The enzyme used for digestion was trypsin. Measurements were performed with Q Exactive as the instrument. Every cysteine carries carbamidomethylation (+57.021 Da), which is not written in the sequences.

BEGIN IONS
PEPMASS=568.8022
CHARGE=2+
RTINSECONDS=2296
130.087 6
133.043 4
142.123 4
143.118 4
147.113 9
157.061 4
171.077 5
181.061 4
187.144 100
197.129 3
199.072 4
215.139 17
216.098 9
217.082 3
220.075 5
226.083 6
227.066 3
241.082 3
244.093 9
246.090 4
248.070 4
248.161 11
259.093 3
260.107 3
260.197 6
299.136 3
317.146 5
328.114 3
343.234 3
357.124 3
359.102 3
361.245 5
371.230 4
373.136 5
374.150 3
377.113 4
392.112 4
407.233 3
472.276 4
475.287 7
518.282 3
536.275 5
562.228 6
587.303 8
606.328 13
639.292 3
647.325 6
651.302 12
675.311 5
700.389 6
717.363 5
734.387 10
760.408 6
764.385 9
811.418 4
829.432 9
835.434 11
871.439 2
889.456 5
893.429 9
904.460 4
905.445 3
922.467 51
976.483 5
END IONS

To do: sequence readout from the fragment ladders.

Given a precursor m/z of 568.8022 and a charge of 2+, the neutral mass equals 1135.590 Da.

y series | from C-terminus | start H2O + H+ (19.018):
y1 147.113: +128.095 = K
y2 248.161: +101.048 = T
y3 361.245: +113.084 = L/I
y4 475.287: +114.042 = N
y5 606.328: +131.041 = M
y6 734.387: +128.059 = Q
y7 835.434: +101.047 = T
y8 922.467: +87.033 = S
From: last y ion; to: whole peptide (MH+); difference: 214.13 = perhaps L/I + T (order unknown)

That gives {214.13}STQMNLTK; these steps do not settle the rest. Each L may be isoleucine.

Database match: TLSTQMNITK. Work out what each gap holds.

TL weighs 214.132, for the gap of 214.13.
Whole peptide: calculated 1135.591 Da, measured 1135.590.

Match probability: 99%
Explained peaks: {"y1+": 147.113, "y2+": 248.161, "y3+": 361.245, "y4+": 475.287, "y5+": 606.328, "y6+": 734.387, "y7+": 835.434, "y8+": 922.467, "y9++": 518.282, "b2+": 215.139, "y1-NH3+": 130.087, "y3-H2O+": 343.234, "y6-NH3+": 717.363, "y8-H2O+": 904.460, "y8-NH3+": 905.445, "b2-H2O+": 197.129, "b8-H2O+": 871.439, "a2+": 187.144, "internal-MN": 246.090, "internal-QM": 260.107, "internal-STQ-H2O": 299.136, "internal-STQ": 317.146, "internal-QMN": 374.150}
Further peaks fit a co-eluting peptide: NEEIDEM(+15.99)IK, charge 2, m/z 568.76; its peaks: b2+ 244.093, y2+ 260.197, b3+ 373.136, y3+ 407.233, y4+ 536.275, y5+ 651.302, y6+ 764.385, y7+ 893.429